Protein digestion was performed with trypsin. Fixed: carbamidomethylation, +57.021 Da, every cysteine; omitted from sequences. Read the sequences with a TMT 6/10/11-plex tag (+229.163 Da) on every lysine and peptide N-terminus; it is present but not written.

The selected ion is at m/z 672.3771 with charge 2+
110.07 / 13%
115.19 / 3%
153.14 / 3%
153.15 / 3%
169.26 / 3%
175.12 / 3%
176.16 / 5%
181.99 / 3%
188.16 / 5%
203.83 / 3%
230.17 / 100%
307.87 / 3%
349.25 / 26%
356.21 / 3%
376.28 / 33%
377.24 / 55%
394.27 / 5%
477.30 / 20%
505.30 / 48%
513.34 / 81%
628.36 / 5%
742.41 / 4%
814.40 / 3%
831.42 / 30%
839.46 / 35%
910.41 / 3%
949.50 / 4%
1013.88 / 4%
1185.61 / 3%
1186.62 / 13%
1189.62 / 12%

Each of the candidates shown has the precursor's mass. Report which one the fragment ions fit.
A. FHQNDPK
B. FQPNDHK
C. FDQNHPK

B
Matching b and y ions: 2 for A, 7 for B and 2 for C.

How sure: 99%
Interpreted peaks:
- whole tag, 230.17
- y2, 513.34
- b1, 377.24
- b2, 505.30
- y5, 839.46
- y1, 376.28
- b5, 831.42
- a1, 349.25
- a2, 477.30
- imm. H, 110.07
- y3, 628.36
- y6-H2O, 949.50
- b5-NH3, 814.40